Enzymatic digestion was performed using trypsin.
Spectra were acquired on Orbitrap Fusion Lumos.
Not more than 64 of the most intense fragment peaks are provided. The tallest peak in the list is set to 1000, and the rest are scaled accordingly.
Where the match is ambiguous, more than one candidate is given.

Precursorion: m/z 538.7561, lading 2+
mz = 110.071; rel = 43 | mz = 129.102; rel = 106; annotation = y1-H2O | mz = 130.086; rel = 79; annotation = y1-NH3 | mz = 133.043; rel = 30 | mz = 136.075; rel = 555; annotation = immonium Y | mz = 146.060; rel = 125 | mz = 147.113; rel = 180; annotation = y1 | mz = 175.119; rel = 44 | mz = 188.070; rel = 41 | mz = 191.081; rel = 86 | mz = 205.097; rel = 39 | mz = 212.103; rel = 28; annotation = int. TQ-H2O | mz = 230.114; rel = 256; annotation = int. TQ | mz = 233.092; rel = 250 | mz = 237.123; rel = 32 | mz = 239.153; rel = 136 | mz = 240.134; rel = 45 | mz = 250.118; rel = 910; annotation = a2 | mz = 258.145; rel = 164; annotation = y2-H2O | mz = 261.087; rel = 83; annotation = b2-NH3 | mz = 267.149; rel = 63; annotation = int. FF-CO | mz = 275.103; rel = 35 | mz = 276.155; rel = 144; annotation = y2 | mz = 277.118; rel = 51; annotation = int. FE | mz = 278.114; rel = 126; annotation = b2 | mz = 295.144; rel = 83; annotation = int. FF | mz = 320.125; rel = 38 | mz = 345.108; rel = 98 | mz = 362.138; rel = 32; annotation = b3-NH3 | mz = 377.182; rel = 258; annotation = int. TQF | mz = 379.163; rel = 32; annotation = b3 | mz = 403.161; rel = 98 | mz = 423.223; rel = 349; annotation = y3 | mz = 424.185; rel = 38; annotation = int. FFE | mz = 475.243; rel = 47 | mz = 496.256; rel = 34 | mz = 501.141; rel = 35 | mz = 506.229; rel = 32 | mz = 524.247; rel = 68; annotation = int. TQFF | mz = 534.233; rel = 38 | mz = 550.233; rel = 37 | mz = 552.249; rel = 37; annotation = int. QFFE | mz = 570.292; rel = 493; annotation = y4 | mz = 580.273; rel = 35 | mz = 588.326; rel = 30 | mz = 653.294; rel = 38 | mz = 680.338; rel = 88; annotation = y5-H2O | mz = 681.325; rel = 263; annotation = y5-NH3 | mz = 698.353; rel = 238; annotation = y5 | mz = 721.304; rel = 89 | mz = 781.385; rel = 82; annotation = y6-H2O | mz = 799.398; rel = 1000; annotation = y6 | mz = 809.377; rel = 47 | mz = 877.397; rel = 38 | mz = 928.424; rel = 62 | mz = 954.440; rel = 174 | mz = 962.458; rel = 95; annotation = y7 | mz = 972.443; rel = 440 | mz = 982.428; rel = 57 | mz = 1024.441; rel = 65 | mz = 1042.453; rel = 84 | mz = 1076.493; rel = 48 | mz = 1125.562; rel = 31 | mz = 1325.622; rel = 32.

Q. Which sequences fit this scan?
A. NYTQFFEK
How sure: 99%
Could also be: none

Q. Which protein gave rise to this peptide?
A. EF-hand domain-containing family member C2 (g.39565, A0A1B6GT53, Cuerna arida), residues 95 to 102; number of other genes with the same peptide: 1.

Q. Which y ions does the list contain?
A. y1, y2, y3, y4, y5, y6 and y7.